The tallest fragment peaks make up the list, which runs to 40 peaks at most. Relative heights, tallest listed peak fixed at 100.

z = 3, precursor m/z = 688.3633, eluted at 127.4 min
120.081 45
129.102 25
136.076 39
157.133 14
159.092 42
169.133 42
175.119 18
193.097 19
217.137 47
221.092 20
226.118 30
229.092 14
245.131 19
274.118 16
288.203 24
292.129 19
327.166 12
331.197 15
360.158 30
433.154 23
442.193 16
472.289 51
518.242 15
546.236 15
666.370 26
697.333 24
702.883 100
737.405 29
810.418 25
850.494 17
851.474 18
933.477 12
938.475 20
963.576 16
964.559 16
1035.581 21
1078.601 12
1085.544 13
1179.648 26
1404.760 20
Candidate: IMDWLPQTDLLAH[Carbamidomethyl]PSIR
Confidence: highly likely, 90%
Chemical formula: C93H147N25O26S; Mass error: +0.5 ppm; Backbone bonds with an ion: 13 of 16; Source protein: UDP-glucuronosyltransferase 3A2 (Ugt3a2, Q8JZZ0); Species: Mus musculus; Stretches of unproven order: I1-M2, P6-Q7, P14-S15
Annotation: 702.883: y12^2+; 472.289: y4; 217.137: a2; 159.092: imm W; 360.158: b3; 226.118: internal-PQ; 737.405: y6; 1179.648: y10; 666.370: y5; 288.203: y2; 433.154: internal-MDW; 1404.760: y12; 245.131: b2; 175.119: y1; 850.494: y7; 963.576: y8; 442.193: internal-PQTD; 518.242: a4; 546.236: b4; 327.166: internal-PQT; 1078.601: y9

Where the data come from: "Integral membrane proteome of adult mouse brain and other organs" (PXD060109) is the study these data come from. The analysed material came from Mus musculus. Conditions of this sample: genotype: wild type; material: kidney; extract: integral membrane fraction (carbonate-extracted); time: adult. The digesting enzyme was trypsin.